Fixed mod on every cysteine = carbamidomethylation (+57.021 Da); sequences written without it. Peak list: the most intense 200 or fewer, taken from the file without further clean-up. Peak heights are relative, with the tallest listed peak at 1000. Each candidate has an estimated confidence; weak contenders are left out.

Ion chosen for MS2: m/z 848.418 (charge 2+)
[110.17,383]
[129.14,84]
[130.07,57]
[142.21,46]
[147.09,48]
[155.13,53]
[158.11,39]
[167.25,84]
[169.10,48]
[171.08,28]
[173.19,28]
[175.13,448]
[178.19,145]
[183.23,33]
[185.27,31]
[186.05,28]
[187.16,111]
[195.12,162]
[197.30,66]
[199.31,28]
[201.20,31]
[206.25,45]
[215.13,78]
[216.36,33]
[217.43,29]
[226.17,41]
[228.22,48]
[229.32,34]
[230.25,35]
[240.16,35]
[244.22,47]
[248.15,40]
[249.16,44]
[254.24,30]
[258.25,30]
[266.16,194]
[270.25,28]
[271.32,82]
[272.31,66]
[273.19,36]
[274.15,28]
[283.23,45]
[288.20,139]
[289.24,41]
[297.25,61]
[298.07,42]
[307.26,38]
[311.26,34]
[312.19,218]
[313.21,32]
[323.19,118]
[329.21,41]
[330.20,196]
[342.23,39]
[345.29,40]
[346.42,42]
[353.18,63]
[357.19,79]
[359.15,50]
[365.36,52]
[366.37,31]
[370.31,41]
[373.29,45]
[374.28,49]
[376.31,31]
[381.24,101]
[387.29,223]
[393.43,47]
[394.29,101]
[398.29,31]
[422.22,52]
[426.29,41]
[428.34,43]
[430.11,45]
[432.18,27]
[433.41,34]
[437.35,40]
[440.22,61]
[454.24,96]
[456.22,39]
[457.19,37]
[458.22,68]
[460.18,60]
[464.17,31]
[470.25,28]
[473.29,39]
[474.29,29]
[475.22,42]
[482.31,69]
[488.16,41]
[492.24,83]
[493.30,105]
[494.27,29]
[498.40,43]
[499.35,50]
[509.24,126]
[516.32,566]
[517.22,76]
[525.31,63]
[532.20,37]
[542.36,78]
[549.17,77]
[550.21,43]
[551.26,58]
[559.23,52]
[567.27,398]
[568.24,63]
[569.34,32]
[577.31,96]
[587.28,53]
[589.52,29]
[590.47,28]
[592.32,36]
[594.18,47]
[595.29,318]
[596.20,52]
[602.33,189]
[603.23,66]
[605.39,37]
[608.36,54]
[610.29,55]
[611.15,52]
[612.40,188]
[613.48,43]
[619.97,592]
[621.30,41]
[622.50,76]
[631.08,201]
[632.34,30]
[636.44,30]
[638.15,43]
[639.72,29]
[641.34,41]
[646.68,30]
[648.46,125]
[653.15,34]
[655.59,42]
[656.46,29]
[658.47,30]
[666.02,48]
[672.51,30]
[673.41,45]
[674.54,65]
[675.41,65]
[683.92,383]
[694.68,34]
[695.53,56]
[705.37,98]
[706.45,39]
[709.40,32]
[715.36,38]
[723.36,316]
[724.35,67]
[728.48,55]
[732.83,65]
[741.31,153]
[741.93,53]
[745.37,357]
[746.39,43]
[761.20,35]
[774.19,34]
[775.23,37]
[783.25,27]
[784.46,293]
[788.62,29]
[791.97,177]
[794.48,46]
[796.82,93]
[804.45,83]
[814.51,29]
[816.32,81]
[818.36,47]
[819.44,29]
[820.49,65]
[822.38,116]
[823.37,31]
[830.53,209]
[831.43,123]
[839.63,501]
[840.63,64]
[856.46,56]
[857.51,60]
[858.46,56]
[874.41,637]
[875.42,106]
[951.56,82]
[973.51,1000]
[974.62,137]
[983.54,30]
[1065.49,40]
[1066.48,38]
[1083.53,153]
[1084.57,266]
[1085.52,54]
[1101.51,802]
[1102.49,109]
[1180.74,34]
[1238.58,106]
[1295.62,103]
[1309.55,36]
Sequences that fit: {"LTDAGHQVENDEVIR": "99%"}
Molecular formula: C70H114N22O27 | Share of listed intensity explained: 55% | Bond coverage: 14 of 14 | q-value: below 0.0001 | Measured neutral mass: 1694.821 Da | Residues whose order the peaks leave open: none
Annotated peaks:
110.17: imm H
158.11: y1-NH3
175.13: y1
187.16: a2
215.13: b2
270.25: y2-H2O
288.20: y2
312.19: b3-H2O
330.20: b3
387.29: y3
440.22: b5-H2O
458.22: b5
516.32: y4
517.22: y4 iso1
567.27: a6
577.31: b6-H2O
595.29: b6
596.20: b6 iso1
619.97: y10^2
648.46: y11^2
683.92: y12^2
705.37: b7-H2O
706.45: b7-H2O iso1
723.36: b7
724.35: b7 iso1
741.31: y13^2
745.37: y6
746.39: y6 iso1
791.97: y14^2
804.45: b8-H2O
822.38: b8
823.37: b8 iso1
839.63: prec-H2O^2
856.46: y7-H2O
874.41: y7
875.42: y7 iso1
951.56: b9
973.51: y8
974.62: y8 iso1
1065.49: b10
1083.53: y9-H2O
1084.57: y9-NH3
1085.52: y9-NH3 iso1
1101.51: y9
1102.49: y9 iso1
1238.58: y10
1295.62: y11
1309.55: b12

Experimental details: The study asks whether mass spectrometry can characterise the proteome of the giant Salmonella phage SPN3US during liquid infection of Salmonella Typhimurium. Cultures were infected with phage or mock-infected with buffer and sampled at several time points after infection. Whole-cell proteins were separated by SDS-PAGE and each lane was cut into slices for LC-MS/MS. Proteolysis: trypsin. Note that the instrument was Orbitrap Fusion Lumos. Expect fragment mass errors of up to 0.5 m/z.